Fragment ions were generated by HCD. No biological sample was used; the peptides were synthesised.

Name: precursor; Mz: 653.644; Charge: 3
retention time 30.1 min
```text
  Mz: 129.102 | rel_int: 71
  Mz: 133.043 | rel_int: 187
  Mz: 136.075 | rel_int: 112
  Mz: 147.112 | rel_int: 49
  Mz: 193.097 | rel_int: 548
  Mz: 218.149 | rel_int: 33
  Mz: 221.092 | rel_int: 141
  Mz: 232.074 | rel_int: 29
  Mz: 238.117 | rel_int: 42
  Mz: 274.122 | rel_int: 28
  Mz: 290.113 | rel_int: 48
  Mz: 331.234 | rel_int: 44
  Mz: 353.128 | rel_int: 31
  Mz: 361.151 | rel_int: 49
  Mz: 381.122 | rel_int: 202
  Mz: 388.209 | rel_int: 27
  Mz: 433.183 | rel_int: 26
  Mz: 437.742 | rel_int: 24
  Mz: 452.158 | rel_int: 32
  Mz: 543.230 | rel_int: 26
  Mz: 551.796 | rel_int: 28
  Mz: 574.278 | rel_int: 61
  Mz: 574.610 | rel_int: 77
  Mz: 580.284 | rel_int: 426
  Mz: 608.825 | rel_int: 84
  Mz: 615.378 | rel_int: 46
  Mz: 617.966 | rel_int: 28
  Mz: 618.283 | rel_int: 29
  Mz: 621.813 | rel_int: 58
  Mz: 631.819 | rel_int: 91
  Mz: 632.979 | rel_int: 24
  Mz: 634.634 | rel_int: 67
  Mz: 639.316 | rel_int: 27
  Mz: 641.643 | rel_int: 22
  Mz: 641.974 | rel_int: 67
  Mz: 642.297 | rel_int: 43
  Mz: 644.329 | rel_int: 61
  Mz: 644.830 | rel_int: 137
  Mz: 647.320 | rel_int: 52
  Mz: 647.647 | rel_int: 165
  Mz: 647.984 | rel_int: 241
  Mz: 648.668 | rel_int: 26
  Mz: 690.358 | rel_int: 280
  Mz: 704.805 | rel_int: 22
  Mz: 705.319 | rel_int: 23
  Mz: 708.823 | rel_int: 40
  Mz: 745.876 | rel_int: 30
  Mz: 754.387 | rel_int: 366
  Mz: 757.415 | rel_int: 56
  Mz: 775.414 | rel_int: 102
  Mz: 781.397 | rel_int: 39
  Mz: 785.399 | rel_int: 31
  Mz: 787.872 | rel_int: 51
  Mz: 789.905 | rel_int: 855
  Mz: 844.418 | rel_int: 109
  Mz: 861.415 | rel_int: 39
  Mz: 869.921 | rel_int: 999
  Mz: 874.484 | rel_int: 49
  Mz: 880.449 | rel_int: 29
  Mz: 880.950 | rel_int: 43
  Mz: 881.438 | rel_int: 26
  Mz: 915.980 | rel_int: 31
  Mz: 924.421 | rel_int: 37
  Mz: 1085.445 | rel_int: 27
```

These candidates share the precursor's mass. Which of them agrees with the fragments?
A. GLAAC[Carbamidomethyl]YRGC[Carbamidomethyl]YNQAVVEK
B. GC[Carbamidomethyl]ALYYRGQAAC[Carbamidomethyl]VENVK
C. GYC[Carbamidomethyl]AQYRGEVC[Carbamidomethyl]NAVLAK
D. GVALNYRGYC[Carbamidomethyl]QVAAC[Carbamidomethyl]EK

Answer: C
The matched b and y ions number 1 for A, 1 for B, 18 for C and 1 for D.

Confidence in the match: 99%
Peak assignments:
147.112 → y1
218.149 → y2
331.234 → y3
615.378 → y6
775.414 → y7
388.209 → y7 2+
874.484 → y8
437.742 → y8 2+
608.825 → y11 2+
690.358 → y12 2+
754.387 → y13 2+
789.905 → y14 2+
869.921 → y15 2+
580.284 → y15 3+
634.634 → y16 3+
221.092 → b2
381.122 → b3
452.158 → b4
1085.445 → b9
543.230 → b9 2+
129.102 → y1-H2O
745.876 → y13-NH3 2+
781.397 → y14-NH3 2+
861.415 → y15-NH3 2+
193.097 → a2
353.128 → a3
232.074 → int(C[Carbamidomethyl]A)
133.043 → imm(C(cam))
136.075 → imm(Y)